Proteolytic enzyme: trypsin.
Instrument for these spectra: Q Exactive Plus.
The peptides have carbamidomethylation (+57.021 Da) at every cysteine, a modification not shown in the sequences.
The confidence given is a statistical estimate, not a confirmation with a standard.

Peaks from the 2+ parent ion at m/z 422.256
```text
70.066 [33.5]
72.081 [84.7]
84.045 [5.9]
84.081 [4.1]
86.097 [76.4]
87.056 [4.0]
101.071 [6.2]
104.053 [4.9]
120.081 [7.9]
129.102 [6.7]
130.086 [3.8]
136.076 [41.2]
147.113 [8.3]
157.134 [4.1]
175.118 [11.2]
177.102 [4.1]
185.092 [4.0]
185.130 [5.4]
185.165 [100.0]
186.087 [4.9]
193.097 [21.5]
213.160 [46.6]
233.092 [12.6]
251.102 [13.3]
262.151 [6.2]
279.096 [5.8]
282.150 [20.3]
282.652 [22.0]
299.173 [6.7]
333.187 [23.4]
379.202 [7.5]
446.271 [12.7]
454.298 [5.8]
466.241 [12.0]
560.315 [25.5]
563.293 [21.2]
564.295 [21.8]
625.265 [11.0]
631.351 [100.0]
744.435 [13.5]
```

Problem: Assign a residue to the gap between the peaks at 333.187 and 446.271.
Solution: The difference is 113.084, which corresponds to leucine or isoleucine (L/I), residue mass 113.084.

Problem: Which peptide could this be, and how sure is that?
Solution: VLANIASR
Probability: 99%

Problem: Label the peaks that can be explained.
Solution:
ion	m/z
y1	175.118
y2	262.151
y3	333.187
y4	446.271
y5	560.315
y6	631.351
y7	744.435
b2	213.160
a2	185.165
internal-LA-CO	157.134
internal-LA	185.130
internal-AN	186.087
internal-LAN	299.173
imm(V)	72.081
imm(L/I)	86.097
imm(N)	87.056

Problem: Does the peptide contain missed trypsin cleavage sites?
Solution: None present.